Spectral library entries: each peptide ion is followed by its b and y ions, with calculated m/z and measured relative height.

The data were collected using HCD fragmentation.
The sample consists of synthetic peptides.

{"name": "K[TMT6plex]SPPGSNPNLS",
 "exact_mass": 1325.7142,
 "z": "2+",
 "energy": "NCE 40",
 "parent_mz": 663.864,
 "mass_to_charge": [219.134,333.177,348.716,392.232,430.230,445.297,449.253,497.780,542.350,554.801,611.343,696.424,783.456,882.432,897.499,1108.595],
 "height": [3,2,2,6,15,100,14,9,2,7,3,10,14,5,55,2],
 "assignment": ["y2","y3","b5^2","b6^2","y4","b2","b7^2","b8^2","b3","b9^2","b10^2","b5","b6","y9","b7","b9"]}

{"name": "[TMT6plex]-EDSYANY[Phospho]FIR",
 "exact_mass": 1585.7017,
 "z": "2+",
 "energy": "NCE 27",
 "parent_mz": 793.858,
 "mass_to_charge": [175.119,288.203,359.213,435.271,474.240,561.272,678.301,724.335,792.344,795.372,863.381,909.415,1026.444,1113.476,1152.445,1228.503,1299.513,1412.597],
 "height": [64,7,29,5,100,12,3,15,8,17,15,7,6,48,7,12,13,14],
 "assignment": ["y1","y2","b1","y3","b2","b3","y4","b4","y5","b5","y6","b6","y7","y8","b7","y9","b8","b9"]}

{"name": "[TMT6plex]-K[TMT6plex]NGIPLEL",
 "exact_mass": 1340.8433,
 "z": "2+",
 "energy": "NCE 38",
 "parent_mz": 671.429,
 "mass_to_charge": [132.102,261.145,374.229,436.292,471.281,484.818,541.360,587.428,605.882,701.471,758.492,871.577,1081.713],
 "height": [2,5,3,100,19,13,33,5,30,4,20,27,1],
 "assignment": ["y1","y2","y3","b4^2","y4","b5^2","b6^2","b1","b7^2","b2","b3","b4","b6"]}

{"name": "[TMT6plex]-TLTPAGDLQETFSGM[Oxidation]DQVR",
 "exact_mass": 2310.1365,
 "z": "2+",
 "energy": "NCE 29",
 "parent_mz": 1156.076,
 "mass_to_charge": [175.119,274.187,331.218,402.246,444.302,517.273,545.350,713.440,721.330,770.461,808.362,883.904,885.488,955.430,998.572,1056.478,1126.631,1185.521,1255.673,1313.579,1356.721,1426.663,1503.789,1541.690,1590.821,1598.712,1647.843,1669.749,1766.801,1867.849,1909.905,1980.933],
 "height": [14,3,27,39,46,4,100,10,3,3,4,4,40,4,7,7,10,4,13,1,7,19,4,1,4,6,1,1,30,6,4,3],
 "assignment": ["y1","y2","b1","y3","b2","y4","b3","b5","y6","b6","y7","y16^2","b7","y8","b8","y9","b9","y10","b10","y11","b11","y12","b12","y13","b13","y14","b14","y15","y16","y17","b16","y18"]}

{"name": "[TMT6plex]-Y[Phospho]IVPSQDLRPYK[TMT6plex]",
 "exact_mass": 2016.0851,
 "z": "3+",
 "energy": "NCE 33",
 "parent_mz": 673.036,
 "mass_to_charge": [318.700,376.276,396.750,453.292,473.200,510.806,586.284,636.392,666.877,685.352,691.358,716.411,772.954,1112.523],
 "height": [4,3,2,100,3,1,4,15,13,18,8,2,3,15],
 "assignment": ["y3^2","y1","y4^2","y5^2","b1","y6^2","b2","y3","y9^2","b3","b9^2","y10^2","y11^2","b7"]}